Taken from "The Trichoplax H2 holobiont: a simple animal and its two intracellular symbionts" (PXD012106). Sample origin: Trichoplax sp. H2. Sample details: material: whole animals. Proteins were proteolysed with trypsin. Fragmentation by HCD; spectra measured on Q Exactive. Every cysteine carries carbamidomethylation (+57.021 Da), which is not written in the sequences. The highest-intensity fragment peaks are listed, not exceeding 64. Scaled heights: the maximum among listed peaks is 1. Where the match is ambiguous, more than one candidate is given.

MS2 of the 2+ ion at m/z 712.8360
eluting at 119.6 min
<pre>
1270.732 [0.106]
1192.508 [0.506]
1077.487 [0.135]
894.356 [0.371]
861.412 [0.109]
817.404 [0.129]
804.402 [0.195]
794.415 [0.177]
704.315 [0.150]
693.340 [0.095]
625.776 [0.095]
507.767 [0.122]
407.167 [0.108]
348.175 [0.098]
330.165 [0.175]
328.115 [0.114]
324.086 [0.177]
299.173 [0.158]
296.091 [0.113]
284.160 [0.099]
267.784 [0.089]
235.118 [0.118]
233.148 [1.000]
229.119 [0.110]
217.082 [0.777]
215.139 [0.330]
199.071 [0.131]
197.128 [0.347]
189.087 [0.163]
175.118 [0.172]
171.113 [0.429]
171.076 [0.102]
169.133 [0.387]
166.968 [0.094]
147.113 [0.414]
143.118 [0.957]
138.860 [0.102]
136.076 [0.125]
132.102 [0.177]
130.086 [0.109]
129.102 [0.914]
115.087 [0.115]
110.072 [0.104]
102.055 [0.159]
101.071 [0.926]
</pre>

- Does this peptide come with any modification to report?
  No, there is none to report.

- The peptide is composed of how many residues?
  The peptide has 14 residues.

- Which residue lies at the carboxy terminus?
  The residue is leucine or isoleucine (L/I).

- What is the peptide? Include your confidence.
  - GLQPHGDVGSEDTL: 99%

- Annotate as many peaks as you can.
  101.071: Q immonium
102.055: E immonium
110.072: H immonium
132.102: y1
143.118: a2
171.113: b2
215.139: y2-H2O
233.148: y2
299.173: b3
330.165: y3-H2O
348.175: y3
407.167: internal PHGD
704.315: precursor-NH3(2+)
804.402: b8
861.412: b9
1077.487: b11
1192.508: b12

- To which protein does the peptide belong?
  U6 snRNA-associated Sm-like protein LSm1 (LSM1, B3S3F7, Trichoplax adhaerens), residues 124 to 137.

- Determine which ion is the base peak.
  m/z 233.148 is labelled y2, which refers to the last 2 residues (TL), charge 1+.